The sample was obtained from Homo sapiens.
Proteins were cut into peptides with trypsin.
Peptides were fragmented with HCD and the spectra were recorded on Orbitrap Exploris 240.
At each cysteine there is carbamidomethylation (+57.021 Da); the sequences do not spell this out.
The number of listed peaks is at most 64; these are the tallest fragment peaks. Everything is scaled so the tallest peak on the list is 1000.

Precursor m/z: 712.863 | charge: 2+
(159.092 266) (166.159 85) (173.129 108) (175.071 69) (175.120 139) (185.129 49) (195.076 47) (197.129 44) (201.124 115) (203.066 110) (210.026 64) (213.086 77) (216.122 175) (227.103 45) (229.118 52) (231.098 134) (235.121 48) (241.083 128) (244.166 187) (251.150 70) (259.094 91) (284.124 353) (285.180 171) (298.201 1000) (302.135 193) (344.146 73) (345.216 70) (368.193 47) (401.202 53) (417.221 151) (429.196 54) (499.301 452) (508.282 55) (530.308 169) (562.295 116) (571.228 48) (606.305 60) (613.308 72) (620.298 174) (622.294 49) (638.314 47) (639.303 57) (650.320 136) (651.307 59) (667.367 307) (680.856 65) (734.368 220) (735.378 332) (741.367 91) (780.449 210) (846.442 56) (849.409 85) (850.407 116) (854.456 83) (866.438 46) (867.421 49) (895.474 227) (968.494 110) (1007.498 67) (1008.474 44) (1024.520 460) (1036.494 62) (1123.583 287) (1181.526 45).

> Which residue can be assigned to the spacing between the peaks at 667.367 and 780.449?
A gap of 113.082 fits leucine or isoleucine (L/I), residue mass 113.084.

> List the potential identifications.
DSVVEDLHLQNR
Probability correct: 99%
Runners-up: none found

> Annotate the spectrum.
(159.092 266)[n/a] (166.159 85)[n/a] (173.129 108)[n/a] (175.071 69)[a2] (175.120 139)[y1] (185.129 49)[n/a] (195.076 47)[n/a] (197.129 44)[n/a] (201.124 115)[n/a] (203.066 110)[b2] (210.026 64)[n/a] (213.086 77)[n/a] (216.122 175)[n/a] (227.103 45)[n/a] (229.118 52)[n/a] (231.098 134)[n/a] (235.121 48)[n/a] (241.083 128)[n/a] (244.166 187)[n/a] (251.150 70)[n/a] (259.094 91)[n/a] (284.124 353)[b3-H2O] (285.180 171)[n/a] (298.201 1000)[n/a] (302.135 193)[b3] (344.146 73)[internal VED] (345.216 70)[n/a] (368.193 47)[n/a] (401.202 53)[b4] (417.221 151)[y3] (429.196 54)[n/a] (499.301 452)[n/a] (508.282 55)[n/a] (530.308 169)[y4] (562.295 116)[y9(2+)] (571.228 48)[n/a] (606.305 60)[n/a] (613.308 72)[n/a] (620.298 174)[n/a] (622.294 49)[n/a] (638.314 47)[n/a] (639.303 57)[n/a] (650.320 136)[n/a] (651.307 59)[n/a] (667.367 307)[y5] (680.856 65)[n/a] (734.368 220)[n/a] (735.378 332)[n/a] (741.367 91)[n/a] (780.449 210)[y6] (846.442 56)[n/a] (849.409 85)[n/a] (850.407 116)[n/a] (854.456 83)[n/a] (866.438 46)[n/a] (867.421 49)[n/a] (895.474 227)[y7] (968.494 110)[n/a] (1007.498 67)[y8-NH3] (1008.474 44)[n/a] (1024.520 460)[y8] (1036.494 62)[n/a] (1123.583 287)[y9] (1181.526 45)[n/a].

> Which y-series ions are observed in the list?
y1, y3, y4, y5, y6, y7, y8 and y9.

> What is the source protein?
Centrosomal protein of 290 kDa (CEP290, O15078), residues 2012 to 2023.